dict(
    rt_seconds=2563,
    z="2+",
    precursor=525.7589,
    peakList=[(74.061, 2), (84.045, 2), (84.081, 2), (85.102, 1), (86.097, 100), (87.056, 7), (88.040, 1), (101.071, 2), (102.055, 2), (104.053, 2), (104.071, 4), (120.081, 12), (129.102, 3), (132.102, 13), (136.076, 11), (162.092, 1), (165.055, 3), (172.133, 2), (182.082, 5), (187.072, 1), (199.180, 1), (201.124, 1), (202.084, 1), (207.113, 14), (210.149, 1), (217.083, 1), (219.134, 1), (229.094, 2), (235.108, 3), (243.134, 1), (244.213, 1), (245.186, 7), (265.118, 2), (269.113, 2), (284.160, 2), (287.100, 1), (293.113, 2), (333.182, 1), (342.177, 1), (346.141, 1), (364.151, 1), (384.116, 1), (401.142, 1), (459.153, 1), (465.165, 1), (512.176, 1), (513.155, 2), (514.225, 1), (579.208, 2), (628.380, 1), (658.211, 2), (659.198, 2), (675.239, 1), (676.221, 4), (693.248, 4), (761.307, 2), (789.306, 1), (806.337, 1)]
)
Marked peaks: imm E-H2O (84.045); imm L/I (86.097); imm N (87.056); imm D (88.040); imm E (102.055); y_1 (132.102); imm Y (136.076); int. EG (187.072); int. NN (229.094); y_2 (245.186); a_2 (265.118); int. GDN (287.100); b_2 (293.113); int. NNI (342.177); int. GDNN (401.142); b_4 (465.165); b_5 (579.208); b_6-H2O (675.239); b_6-NH3 (676.221); b_6 (693.248); b_7-NH3 (789.306); b_7 (806.337)
Assignment: YEGDNNILL (0.99)
Modified residues: none; Theoretical neutral mass: 1049.5029 Da; Error: +0.3 ppm; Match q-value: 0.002; Source protein: Peroxisomal acyl-coenzyme A oxidase 3 (ACOX3, O15254); Protein positions: 450-458; Precursor neutral mass: 1049.503 Da; Stretches of unproven order: Y1-E2, G3-D4

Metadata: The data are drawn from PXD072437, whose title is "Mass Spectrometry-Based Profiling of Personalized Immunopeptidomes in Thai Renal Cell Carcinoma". Source species: Homo sapiens. Tissue pulverised and lysed; HLA class I complexes immunopurified with W6/32 antibody on Protein G; peptides eluted in 10% acetic acid; offline RP-HPLC into 11 pooled fractions; nano LC-MS/MS on Q Exactive, label-free. The sample: material: kidney tumour tissue; clinical group: renal cell carcinoma; extract: HLA class I immunopeptides (W6/32 immunoprecipitation); fraction: 4. No digest: the peptides were measured without adding a protease. The mass spectrometer was Q Exactive HF.